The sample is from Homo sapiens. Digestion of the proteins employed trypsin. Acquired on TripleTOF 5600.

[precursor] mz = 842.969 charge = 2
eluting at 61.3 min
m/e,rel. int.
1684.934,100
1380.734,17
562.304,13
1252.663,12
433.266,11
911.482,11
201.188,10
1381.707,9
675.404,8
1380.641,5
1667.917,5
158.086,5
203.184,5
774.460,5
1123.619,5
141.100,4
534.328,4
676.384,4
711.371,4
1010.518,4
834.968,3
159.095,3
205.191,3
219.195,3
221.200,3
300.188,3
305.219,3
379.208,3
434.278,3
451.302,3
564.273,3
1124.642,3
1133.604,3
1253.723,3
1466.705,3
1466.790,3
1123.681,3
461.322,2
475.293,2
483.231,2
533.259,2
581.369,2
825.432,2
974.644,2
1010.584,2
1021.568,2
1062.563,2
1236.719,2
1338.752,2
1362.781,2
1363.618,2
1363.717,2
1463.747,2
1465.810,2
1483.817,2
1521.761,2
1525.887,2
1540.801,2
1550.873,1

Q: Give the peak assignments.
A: y3 (379.208) | b1 (433.266) | a2 (534.328) | b2 (562.304) | b3 (675.404) | y6 (711.371) | b4 (774.460) | y8 (911.482) | y10 (1123.619) | y11 (1252.663) | p (1684.934)

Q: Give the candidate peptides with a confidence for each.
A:
  (+304.21)-QEIVSLFNAFGR (prob. 0.99)

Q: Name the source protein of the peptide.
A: ERO1-like protein alpha (ERO1A, Q96HE7), residues 438 to 449.